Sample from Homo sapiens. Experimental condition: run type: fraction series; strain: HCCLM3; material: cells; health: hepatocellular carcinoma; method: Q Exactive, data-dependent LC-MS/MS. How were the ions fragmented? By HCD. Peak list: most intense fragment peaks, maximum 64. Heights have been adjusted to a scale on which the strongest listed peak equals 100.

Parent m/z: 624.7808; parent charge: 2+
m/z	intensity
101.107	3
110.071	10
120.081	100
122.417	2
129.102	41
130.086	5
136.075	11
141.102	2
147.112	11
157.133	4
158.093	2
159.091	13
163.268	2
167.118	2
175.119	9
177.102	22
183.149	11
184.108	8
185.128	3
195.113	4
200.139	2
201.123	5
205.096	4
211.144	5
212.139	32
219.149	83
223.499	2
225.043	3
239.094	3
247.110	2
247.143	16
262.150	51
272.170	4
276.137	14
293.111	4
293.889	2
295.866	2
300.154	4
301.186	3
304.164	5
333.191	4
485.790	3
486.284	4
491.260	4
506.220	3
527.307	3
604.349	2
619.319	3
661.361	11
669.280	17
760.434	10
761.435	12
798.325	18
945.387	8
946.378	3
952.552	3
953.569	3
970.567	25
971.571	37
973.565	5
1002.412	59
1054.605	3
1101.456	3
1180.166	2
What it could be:
  FVGFEYEDSR (99%)
Chemical formula: C57H77N13O19
Monoisotopic mass: 1247.5459 Da
Precursor error: +0.9 ppm
Matched intensity: 55%
Bond coverage: 7 of 9
Source protein: Nonsense-mediated mRNA decay factor SMG8 (SMG8, Q8ND04)
Protein positions: 846-855
Taxon: Homo sapiens
Measured neutral mass: 1247.547 Da
Residues the ladder does not order: F1-V2, E7-D8
Assigned peaks:
mz,ion
175.12,y1
262.15,y2
506.22,y4
669.28,y5
798.33,y6
945.39,y7
1002.41,y8
247.14,b2
304.16,b3
158.09,y1-NH3
219.15,a2
177.10,internal GF-CO
205.10,internal GF
293.11,internal EY
120.08,imm F
136.08,imm Y